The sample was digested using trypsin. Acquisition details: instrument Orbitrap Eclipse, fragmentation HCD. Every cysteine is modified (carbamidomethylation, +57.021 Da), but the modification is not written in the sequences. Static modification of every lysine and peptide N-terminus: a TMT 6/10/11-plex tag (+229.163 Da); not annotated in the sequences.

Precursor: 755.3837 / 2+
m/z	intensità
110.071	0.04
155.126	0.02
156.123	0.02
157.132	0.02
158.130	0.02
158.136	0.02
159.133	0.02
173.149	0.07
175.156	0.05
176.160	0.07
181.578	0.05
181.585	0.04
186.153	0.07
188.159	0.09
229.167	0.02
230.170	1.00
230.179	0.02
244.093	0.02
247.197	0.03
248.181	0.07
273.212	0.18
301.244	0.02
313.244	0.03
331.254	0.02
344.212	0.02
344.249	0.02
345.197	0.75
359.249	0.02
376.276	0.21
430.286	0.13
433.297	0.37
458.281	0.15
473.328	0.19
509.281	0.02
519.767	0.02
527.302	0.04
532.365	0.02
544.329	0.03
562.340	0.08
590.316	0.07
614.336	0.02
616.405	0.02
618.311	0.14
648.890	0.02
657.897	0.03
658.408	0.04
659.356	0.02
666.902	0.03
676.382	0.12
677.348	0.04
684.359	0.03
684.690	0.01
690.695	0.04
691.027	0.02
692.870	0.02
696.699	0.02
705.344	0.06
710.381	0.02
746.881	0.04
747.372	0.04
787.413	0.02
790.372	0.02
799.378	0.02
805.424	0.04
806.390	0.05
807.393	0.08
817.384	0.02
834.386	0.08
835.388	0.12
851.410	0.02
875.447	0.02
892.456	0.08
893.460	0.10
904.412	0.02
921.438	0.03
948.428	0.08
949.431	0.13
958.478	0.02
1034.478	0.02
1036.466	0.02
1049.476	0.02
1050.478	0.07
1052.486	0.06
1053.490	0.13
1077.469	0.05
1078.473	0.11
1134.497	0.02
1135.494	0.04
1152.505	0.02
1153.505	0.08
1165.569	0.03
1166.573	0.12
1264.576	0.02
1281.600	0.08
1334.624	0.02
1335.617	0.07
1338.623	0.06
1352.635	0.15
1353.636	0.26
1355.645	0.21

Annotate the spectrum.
{"y1 +K": 376.28, "y2 +G": 433.30, "y3 +E": 562.34, "y4 +N": 676.38, "y5 +E": 805.42, "y6 +S": 892.46, "y7 +C": 1052.49, "y8 +I": 1165.57, "b1 +D": 345.20, "b2 +I": 458.28, "b3 +C": 618.31, "b4 +S": 705.34, "b5 +E": 834.39, "b6 +N": 948.43, "b7 +E": 1077.47, "b8 +G": 1134.50, "y1-NH3": 359.25, "y3-H2O": 544.33, "y4-NH3": 659.36, "y5-H2O": 787.41, "y7-H2O": 1034.48, "a2": 430.29, "a3": 590.32, "a4": 677.35, "a5": 806.39, "a7": 1049.48, "tag ion": 230.17}

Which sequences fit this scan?
DICSENEGK
Est. probability: 99%

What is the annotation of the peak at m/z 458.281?
At m/z 458.281 the ion is b2, which denotes the first 2 residues (DI), charge 1+.